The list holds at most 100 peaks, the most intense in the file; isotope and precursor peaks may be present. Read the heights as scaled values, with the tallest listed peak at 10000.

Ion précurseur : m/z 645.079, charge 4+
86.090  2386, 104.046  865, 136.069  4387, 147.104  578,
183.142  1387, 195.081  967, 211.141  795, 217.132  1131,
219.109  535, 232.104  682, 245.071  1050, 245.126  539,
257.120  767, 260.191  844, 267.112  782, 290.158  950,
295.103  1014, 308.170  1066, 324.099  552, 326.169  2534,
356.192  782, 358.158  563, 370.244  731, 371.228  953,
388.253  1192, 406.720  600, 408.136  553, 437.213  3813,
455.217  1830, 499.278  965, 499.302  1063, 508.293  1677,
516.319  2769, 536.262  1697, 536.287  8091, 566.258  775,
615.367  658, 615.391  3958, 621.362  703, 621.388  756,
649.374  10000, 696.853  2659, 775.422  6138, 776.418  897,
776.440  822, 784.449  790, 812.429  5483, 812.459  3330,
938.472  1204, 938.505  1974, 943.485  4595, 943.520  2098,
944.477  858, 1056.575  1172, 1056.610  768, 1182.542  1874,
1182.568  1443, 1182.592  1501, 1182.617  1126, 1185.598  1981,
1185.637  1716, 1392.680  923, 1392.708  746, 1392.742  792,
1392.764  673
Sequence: HGLEVIYMIEPIDEYC[+57.0215]VQQLK
Chance of being right: 99%
Modified residues: carbamidomethylation on C16
Elemental formula: C116H181N27O35S2
Monoisotopic mass: 2576.2655 Da
Share of listed intensity explained: 60%
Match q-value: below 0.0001
Species: Homo sapiens
Neutral mass: 2576.287 Da
Marked peaks: 649.374 b6, 536.287 b5, 775.422 y6, 812.429 b7, 943.485 b8, 615.391 y5, 437.213 b4, 516.319 y4, 696.853 y11^2, 326.169 PID internal, 1185.598 b10, 1182.542 y9, 455.217 EPID internal, 938.472 y7, 388.253 y3, 1056.575 b9, 308.170 b3, 499.278 y4-17, 371.228 y3-17, 290.158 b3-18, 1392.680 y11, 776.418 y6 isotope, 356.192 VQQ internal, 370.244 y3-18, 406.720 b7^2, 219.109 b4^2

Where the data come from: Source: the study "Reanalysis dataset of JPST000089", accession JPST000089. Taxon: Homo sapiens. The protease used was trypsin. Instrument of acquisition: TripleTOF 5600.